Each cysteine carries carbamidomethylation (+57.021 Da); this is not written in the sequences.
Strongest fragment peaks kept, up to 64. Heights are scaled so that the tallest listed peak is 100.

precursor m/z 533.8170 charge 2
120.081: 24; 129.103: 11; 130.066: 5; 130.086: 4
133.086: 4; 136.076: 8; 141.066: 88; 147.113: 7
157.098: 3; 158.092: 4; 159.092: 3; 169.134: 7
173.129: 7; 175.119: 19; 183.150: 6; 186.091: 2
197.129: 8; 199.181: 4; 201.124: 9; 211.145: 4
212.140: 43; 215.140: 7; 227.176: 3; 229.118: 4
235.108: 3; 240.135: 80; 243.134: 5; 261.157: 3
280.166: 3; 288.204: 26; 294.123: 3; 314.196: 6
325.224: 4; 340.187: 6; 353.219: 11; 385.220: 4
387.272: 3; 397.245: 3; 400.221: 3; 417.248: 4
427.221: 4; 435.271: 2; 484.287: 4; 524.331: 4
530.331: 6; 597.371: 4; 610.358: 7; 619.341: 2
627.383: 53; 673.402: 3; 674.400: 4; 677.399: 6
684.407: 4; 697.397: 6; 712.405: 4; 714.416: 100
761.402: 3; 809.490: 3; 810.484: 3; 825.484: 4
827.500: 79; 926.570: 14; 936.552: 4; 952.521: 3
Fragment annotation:
141.07,b1+
158.09,y1-NH3+
173.13,int. IS-CO
175.12,y1+
183.15,int. PL-CO
201.12,int. IS
211.15,int. PL
212.14,a2+
215.14,int. LE-CO
240.14,b2+
243.13,int. LE
288.20,y2+
314.20,y5++
325.22,a3+
340.19,int. PLE
353.22,b3+
397.25,int. VISP
400.22,y3-NH3+
417.25,y3+
427.22,int. SPLE
530.33,y4+
610.36,y5-NH3+
627.38,y5+
714.42,y6+
809.49,y7-H2O+
827.50,y7+
926.57,y8+
Best hit: [Carbamyl]-PVISPLELR
Estimated confidence: 0.99
PTMs: carbamylation on the N-terminus; Measured neutral mass: 1065.619 Da; Order not fixed by the main ion series: none

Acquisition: The sample originates from Homo sapiens. The protease used was trypsin. Fragmentation: HCD.